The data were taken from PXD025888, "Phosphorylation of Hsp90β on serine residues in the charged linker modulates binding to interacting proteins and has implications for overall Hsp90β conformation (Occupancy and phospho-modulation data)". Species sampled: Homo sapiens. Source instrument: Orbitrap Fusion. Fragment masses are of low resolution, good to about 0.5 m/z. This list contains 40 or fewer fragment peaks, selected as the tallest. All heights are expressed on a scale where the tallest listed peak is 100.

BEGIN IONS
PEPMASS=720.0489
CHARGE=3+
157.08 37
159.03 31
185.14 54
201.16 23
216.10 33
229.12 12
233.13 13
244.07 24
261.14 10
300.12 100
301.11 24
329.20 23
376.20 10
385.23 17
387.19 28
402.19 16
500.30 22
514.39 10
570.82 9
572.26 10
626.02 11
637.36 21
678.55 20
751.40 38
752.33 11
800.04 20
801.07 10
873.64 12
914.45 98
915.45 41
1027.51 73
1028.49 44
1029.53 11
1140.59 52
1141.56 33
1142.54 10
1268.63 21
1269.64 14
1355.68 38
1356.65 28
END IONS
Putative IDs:
- LADLFGWSQLIYNHITTR[Label:13C(6)15N(4)] | 99%
Monoisotopic mass: 2157.1246 Da
Precursor error: +0.1 ppm
Protein match: Alpha-adducin (ADD1, P35611)
Taxon: Homo sapiens
What each peak is:
300.12 b3+
914.45 y7+
1027.51 y8+
185.14 y1+ or b2+
1140.59 y9+
1028.49 y8+ M+1
915.45 y7+ M+1
751.40 y6+
1355.68 y11+
157.08 a2+
1141.56 y9+ M+1
159.03 imm(W)
387.19 y3+
1356.65 y11+ M+1
500.30 y4+
1268.63 y10+
637.36 y5+
800.04 y13++
678.55 y11++
385.23 a4+
402.19 b7++
1269.64 y10+ M+1
873.64 y14++
626.02 y10-H2O++
752.33 y6+ M+1
514.39 y8++
376.20 y6++
570.82 y9++